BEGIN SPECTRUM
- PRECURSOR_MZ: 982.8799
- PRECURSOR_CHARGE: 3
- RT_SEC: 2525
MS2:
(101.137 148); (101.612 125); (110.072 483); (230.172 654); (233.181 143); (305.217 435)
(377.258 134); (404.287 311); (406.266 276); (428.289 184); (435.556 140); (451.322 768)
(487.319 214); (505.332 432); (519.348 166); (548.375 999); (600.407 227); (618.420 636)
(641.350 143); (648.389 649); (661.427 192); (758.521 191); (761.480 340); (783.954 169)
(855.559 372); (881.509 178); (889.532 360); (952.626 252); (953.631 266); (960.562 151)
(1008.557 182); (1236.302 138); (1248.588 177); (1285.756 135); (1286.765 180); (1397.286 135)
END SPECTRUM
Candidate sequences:
#1 [TMTpro]-TLELQASSEQDK[TMTpro]EEWIK[TMTpro], probability 99%
Mods: a TMTpro tag on the N-terminus, a TMTpro tag on K12 and a TMTpro tag on K17; Calculated monoisotopic mass: 2945.6168 Da; Precursor error: +0.4 ppm; Bond coverage: 8 of 16; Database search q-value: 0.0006; Protein: FYVE, RhoGEF and PH domain-containing protein 4 (Fgd4, Q91ZT5); Taxon: Mus musculus; Neutral mass: 2945.618 Da; Residues whose order the peaks leave open: S7-K12, E13-I16
Interpreted peaks: 305.217 whole tag; 406.266 b1+; 451.322 y1+; 519.348 b2+; 648.389 b3+; 761.480 b4+; 889.532 b5+; 960.562 b6+; 1008.557 y5+

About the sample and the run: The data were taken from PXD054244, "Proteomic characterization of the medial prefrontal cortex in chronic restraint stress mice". The sample under study is from Mus musculus. Recorded for this sample: material: medial prefrontal cortex. The enzyme used for digestion was trypsin. The experiment used Orbitrap Fusion Lumos as its mass spectrometer.